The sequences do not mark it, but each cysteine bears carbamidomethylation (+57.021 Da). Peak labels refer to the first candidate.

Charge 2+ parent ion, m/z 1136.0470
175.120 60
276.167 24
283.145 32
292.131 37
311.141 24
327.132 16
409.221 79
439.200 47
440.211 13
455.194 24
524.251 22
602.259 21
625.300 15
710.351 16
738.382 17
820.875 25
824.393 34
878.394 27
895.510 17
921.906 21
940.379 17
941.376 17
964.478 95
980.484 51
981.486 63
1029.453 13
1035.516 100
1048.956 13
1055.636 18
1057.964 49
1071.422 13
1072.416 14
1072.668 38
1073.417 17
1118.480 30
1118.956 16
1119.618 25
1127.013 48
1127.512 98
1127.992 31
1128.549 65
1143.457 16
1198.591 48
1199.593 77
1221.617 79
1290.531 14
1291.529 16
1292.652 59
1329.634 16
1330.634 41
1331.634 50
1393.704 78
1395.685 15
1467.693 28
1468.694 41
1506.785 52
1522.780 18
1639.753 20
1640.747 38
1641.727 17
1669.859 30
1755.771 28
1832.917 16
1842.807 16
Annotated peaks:
- y9, 1035.516
- y8, 964.478
- y11, 1221.617
- y13, 1393.704
- y1, 175.120
- y12, 1292.652
- y14, 1506.785
- b3, 439.200
- a2, 283.145
- y15, 1669.859
- y2, 276.167
- internal YQY, 455.194
- b2, 311.141
- b4, 602.259
- y6, 738.382
- y16, 1832.917
- y5, 625.300
Match: FYQYYLTASVAPELGYETR (prob. 90%)
Calculated monoisotopic mass: 2270.0895 Da | Precursor mass error: -4.4 ppm | Share of listed intensity explained: 35% | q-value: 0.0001

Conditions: The sample analysed here came from Bombyx mori. Developmental time course of the silkworm Bombyx mori covering egg, larval, pupal and adult stages, profiled by paired proteomics and 3' RNA-seq from the same whole-animal samples. Five pooled replicates per timepoint were measured by label-free single-shot proteomics to characterise stage-specific protein dynamics and compare them with transcripts and with Drosophila melanogaster. Proteolysis: trypsin. Run on Orbitrap Exploris 480, fragmented with HCD.